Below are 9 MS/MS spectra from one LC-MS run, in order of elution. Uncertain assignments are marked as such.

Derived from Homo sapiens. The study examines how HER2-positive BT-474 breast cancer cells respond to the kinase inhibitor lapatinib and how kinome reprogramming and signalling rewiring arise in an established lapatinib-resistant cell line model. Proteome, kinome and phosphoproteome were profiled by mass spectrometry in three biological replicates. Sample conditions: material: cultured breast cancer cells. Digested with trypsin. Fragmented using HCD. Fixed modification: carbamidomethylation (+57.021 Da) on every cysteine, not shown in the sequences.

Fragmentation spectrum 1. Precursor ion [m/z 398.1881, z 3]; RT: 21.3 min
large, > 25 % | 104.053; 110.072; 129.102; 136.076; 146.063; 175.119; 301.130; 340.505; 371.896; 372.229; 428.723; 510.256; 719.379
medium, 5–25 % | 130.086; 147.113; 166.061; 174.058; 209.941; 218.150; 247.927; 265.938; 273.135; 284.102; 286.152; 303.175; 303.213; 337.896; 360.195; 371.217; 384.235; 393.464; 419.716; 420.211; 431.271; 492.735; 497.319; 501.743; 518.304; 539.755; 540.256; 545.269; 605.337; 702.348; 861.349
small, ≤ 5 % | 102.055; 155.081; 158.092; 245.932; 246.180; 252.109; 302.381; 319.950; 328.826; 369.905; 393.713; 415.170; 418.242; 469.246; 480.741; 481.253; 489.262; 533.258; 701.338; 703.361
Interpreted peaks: 104.053 (M immonium), 110.072 (H immonium), 136.076 (Y immonium), 146.063 (a1+), 158.092 (y1-NH3+), 174.058 (b1+), 175.119 (y1+), 252.109 (internal HN), 273.135 (internal YH-CO), 286.152 (y7+++), 301.130 (internal YH), 303.175 (y5++), 303.213 (y2+), 340.505 (y8+++), 360.195 (y6++), 415.170 (internal YHN), 419.716 (y7-H2O++), 420.211 (y7-NH3++), 428.723 (y7++), 431.271 (y3+), 501.743 (y8-NH3++), 510.256 (y8++), 518.304 (y4+), 605.337 (y5+), 702.348 (y6-NH3+), 719.379 (y6+)
Peptide call: [Acetyl]-MYHNSSQKR, probability 99%
Elemental formula: C49H77N17O16S | Calculated mass: 1191.5455 Da | Cleavages seen: 8 of 8 | Order not shown by the fragments: none

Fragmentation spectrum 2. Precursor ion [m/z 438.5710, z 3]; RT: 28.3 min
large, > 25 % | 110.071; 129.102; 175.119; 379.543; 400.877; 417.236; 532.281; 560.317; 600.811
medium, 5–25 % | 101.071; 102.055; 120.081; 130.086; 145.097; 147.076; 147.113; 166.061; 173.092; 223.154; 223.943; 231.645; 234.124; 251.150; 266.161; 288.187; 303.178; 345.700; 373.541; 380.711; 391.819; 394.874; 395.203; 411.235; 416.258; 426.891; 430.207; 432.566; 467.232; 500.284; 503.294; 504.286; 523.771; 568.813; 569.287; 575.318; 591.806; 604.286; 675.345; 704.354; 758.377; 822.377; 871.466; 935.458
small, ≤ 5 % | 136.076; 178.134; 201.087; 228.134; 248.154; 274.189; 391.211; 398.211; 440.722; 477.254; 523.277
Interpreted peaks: 101.071 (Q immonium), 110.071 (H immonium), 175.119 (y1+), 223.154 (a2+), 251.150 (b2+), 303.178 (y2+), 400.877 (y10+++), 416.258 (y3+), 417.236 (precursor-CH4SO+++), 432.566 (precursor-H2O+++), 440.722 (b8-H2O++), 500.284 (y9-CH4SO++), 503.294 (y4+), 523.277 (y9-H2O++), 523.771 (y9-NH3++), 532.281 (y9++), 560.317 (y5+), 568.813 (y10-CH4SO++), 591.806 (y10-H2O++), 600.811 (y10++), 675.345 (y6+), 758.377 (y7-CH4SO+), 822.377 (y7+), 871.466 (y8-CH4SO+), 935.458 (y8+)
Peptide call: LHKLM[Oxidation]DGSLQR, probability 99%
Elemental formula: C55H96N18O17S | Calculated mass: 1312.6922 Da | Cleavages seen: 10 of 10 | Order not shown by the fragments: none

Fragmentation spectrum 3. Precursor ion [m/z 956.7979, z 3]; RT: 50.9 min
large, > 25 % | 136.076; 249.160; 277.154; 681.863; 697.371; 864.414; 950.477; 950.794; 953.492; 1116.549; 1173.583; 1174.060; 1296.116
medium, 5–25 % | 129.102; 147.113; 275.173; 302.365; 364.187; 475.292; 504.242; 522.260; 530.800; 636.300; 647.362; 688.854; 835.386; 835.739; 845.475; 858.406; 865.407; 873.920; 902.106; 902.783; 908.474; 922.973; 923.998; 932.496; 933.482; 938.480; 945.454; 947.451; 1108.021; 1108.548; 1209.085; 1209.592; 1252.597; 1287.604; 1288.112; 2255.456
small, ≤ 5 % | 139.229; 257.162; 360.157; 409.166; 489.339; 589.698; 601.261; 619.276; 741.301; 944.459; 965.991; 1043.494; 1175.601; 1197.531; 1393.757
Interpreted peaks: 129.102 (y1-H2O+), 136.076 (Y immonium), 147.113 (y1+), 249.160 (a2+), 257.162 (y2-H2O+), 275.173 (y2+), 277.154 (b2+), 364.187 (b3+), 475.292 (y4+), 504.242 (b5-H2O+), 522.260 (b5+), 530.800 (y9++), 619.276 (b6-NH3+), 636.300 (b6+), 845.475 (y7+), 864.414 (y24+++), 902.106 (y25+++), 932.496 (y8+), 950.477 (precursor-H2O+++), 950.794 (precursor-NH3+++), 953.492 (y17++), 1108.021 (y20-NH3++), 1116.549 (y20++), 1173.583 (y21++), 1209.085 (y22++), 1209.592 (y22++ isotope), 1252.597 (y23++), 1287.604 (y24-NH3++), 1288.112 (b24-H2O++), 1296.116 (y24++)
Peptide call: YLSSANPNDNRTSSNADKSLQESLQK selected as M+1, probability 90%
Elemental formula: C117H191N37O47 | Calculated mass: 2866.3693 Da | Cleavages seen: 13 of 25 | Order not shown by the fragments: P7-D9, N10-D17, L20-E22, S23-L24

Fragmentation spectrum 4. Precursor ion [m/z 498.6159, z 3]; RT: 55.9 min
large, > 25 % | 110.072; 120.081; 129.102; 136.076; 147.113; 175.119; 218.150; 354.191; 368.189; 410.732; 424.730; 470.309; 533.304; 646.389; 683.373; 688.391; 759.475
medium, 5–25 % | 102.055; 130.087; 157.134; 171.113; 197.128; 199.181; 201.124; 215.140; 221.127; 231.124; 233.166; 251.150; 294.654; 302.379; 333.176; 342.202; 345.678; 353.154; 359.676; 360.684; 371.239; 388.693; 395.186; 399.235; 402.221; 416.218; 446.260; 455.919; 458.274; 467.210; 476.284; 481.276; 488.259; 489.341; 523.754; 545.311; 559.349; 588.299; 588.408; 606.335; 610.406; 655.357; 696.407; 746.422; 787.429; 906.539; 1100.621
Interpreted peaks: 110.072 (H immonium), 120.081 (F immonium), 171.113 (internal LG), 175.119 (y1+), 197.128 (internal TL-H2O), 201.124 (internal LS), 215.140 (internal TL), 294.654 (b5++), 359.676 (b6-NH3++), 368.189 (b6++), 416.218 (b7-NH3++), 424.730 (b7++), 455.919 (y12+++), 458.274 (y4-H2O+), 476.284 (y4+), 481.276 (b8++), 533.304 (y5+), 588.299 (b5+), 606.335 (y11-NH3++), 646.389 (y6+), 683.373 (y12++), 759.475 (y7+), 906.539 (y8+), 1100.621 (y10+)
Peptide call: KHQGHFLLGTLSR, probability 99%
Elemental formula: C67H108N22O17 | Calculated mass: 1492.8263 Da | Cleavages seen: 8 of 12 | Order not shown by the fragments: H2-Q3, G4-H5, T10-S12

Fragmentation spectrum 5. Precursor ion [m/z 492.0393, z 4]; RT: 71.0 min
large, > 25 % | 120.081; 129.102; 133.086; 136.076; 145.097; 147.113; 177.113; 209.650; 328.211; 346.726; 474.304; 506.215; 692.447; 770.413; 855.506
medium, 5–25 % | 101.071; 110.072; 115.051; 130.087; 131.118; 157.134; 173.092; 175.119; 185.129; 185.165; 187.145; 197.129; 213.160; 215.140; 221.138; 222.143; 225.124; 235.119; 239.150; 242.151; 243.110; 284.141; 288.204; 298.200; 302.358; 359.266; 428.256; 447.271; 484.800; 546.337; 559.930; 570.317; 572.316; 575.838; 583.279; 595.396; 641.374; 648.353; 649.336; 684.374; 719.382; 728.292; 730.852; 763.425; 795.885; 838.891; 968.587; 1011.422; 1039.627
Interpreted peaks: 101.071 (Q immonium), 110.072 (H immonium), 129.102 (y1-H2O+), 130.087 (y1-NH3+), 136.076 (Y immonium), 147.113 (y1+), 177.113 (b3-NH3++), 225.124 (b2-NH3+), 242.151 (b2+), 243.110 (internal GGQ), 298.200 (y5++), 346.726 (y6++), 359.266 (y3+), 428.256 (y7++), 447.271 (internal PHVL), 484.800 (y8++), 546.337 (internal PHVLV), 570.317 (b5+), 575.838 (y10-NH3++), 595.396 (y5+), 641.374 (y12++), 692.447 (y6+), 855.506 (y7+), 968.587 (y8+), 1039.627 (y9+)
Peptide call: IQKEALGGQALYPHVLVK selected as M+1, probability 90%
Elemental formula: C91H150N24O24 | Calculated mass: 1963.1255 Da | Cleavages seen: 10 of 17 | Order not shown by the fragments: I1-Q2, K3-A5, G7-Q9, H14-V15, L16-V17

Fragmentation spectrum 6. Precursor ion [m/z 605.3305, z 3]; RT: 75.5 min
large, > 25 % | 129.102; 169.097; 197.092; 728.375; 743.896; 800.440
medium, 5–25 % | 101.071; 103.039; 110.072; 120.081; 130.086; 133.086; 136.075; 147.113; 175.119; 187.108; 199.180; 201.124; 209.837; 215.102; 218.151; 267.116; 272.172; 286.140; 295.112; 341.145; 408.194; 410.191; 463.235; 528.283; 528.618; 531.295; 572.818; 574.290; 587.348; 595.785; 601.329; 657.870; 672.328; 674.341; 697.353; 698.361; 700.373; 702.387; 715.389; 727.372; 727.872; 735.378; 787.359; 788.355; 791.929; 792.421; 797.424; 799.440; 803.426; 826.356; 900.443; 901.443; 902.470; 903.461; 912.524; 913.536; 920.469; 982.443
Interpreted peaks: 101.071 (Q immonium), 129.102 (y1-H2O+), 130.086 (y1-NH3+), 147.113 (y1+), 187.108 (a2+), 197.092 (b2-H2O+), 201.124 (y2-NH3+), 215.102 (b2+), 218.151 (y2+), 286.140 (internal LGD), 572.818 (y10++), 587.348 (y5+), 601.329 (y11++), 657.870 (y12++), 715.389 (y13++), 735.378 (y14-NH3++), 743.896 (y14++), 791.929 (y15-NH3++), 800.440 (y15++), 803.426 (y7+)
Peptide call: [Acetyl]-TALGDIGNKVSEQLQAK, probability 90%
Elemental formula: C77H132N22O28 | Calculated mass: 1812.9581 Da | Cleavages seen: 10 of 16 | Order not shown by the fragments: T1-A2, N8-V10, S11-E12, Q13-Q15

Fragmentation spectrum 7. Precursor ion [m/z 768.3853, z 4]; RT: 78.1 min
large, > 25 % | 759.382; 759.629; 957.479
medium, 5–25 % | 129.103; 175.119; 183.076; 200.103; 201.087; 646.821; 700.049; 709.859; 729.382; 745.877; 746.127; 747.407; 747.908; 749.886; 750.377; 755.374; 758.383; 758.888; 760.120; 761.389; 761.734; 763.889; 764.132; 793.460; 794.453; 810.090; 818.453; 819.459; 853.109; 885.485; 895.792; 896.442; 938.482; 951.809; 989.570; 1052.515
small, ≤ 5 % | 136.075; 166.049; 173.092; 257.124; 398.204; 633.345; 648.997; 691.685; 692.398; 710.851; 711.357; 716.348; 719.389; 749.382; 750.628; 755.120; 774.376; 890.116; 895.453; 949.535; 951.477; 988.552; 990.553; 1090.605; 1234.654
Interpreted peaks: 175.119 (y1+), 183.076 (b2-NH3+), 200.103 (b2+), 257.124 (b3+), 648.997 (y17+++), 691.685 (y18+++), 709.859 (y13++), 729.382 (y19+++), 750.377 (y26++++), 750.628 (y26++++ isotope), 763.889 (precursor-NH3++++), 774.376 (y14++), 810.090 (y21+++), 853.109 (y22+++), 895.792 (y23+++), 938.482 (y24+++), 957.479 (y25+++)
Peptide call: AQGQQEELLQRLQEAQEREAATASQTR selected as M+1, probability 25%; alternatively AQGQQEELLQRLQ[Deamidated]EAQEREAATASQTR, probability 20%; alternatively AQGQQ[Deamidated]EELLQRLQEAQEREAATASQTR, probability 15%; alternatively AQGQ[Deamidated]QEELLQRLQEAQEREAATASQTR, probability 15%

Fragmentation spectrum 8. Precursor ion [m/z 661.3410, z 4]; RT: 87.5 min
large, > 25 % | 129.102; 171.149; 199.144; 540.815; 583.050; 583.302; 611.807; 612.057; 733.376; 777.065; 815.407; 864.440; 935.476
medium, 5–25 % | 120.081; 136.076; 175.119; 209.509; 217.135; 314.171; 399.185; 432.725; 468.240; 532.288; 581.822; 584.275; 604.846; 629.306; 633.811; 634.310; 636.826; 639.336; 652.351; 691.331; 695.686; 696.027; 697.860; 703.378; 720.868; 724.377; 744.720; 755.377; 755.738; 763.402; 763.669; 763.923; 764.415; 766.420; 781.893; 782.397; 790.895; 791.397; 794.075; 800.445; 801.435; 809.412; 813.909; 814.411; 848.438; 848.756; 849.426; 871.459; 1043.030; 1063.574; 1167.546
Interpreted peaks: 120.081 (F immonium), 136.076 (Y immonium), 171.149 (a2+), 175.119 (y1+), 199.144 (b2+), 314.171 (b3+), 432.725 (y7++), 468.240 (y8++), 532.288 (y9++), 581.822 (y10++), 583.050 (y19++++), 583.302 (y19++++ isotope), 611.807 (y20++++), 612.057 (y20++++ isotope), 639.336 (y11++), 695.686 (y17+++), 703.378 (internal PFSKKD), 720.868 (y12++), 744.720 (y18+++), 777.065 (y19+++), 800.445 (y7-CH4SO+), 813.909 (y13++), 814.411 (y13++ isotope), 815.407 (y20+++), 848.438 (y21+++), 864.440 (y7+), 935.476 (y8+), 1043.030 (y17++), 1063.574 (y9+)
Peptide call: VVDPFSKKDWYDVKAPAM[Oxidation]FNIR, probability 99%
Elemental formula: C123H184N30O33S | Calculated mass: 2641.3363 Da | Cleavages seen: 13 of 21 | Order not shown by the fragments: S6-D9, P16-I21

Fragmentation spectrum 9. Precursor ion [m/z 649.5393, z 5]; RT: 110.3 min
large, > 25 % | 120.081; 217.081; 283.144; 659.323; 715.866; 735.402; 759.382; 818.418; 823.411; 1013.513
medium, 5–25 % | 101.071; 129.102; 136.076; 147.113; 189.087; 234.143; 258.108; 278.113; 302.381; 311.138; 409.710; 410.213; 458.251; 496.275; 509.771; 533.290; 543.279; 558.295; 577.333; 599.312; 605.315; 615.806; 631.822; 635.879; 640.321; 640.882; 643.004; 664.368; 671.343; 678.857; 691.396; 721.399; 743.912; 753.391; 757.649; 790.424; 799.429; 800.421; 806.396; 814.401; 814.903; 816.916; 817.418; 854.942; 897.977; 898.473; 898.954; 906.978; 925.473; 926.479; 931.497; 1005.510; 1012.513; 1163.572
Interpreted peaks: 101.071 (Q immonium), 129.102 (y1-H2O+), 147.113 (y1+), 189.087 (a2+), 217.081 (b2+), 258.108 (internal EQ), 458.251 (y8++), 533.290 (b14+++), 558.295 (y10++), 615.806 (y11++), 659.323 (y12++), 678.857 (b12++), 715.866 (y13++), 735.402 (b13++), 759.382 (y14++), 790.424 (b14-H2O++), 799.429 (b14++), 814.401 (y15-H2O++), 814.903 (y15-NH3++), 823.411 (y15++), 854.942 (b15-NH3++), 897.977 (b16-H2O++), 898.473 (y8-NH3+), 906.978 (b16++)
Peptide call: SEIDNVKKQISNLQQSISDAEQRGENALK selected as M+1, probability 90%
Elemental formula: C134H228N42O51 | Calculated mass: 3241.6539 Da | Cleavages seen: 11 of 28 | Order not shown by the fragments: S1-E2, I3-N12, A20-E21, Q22-L28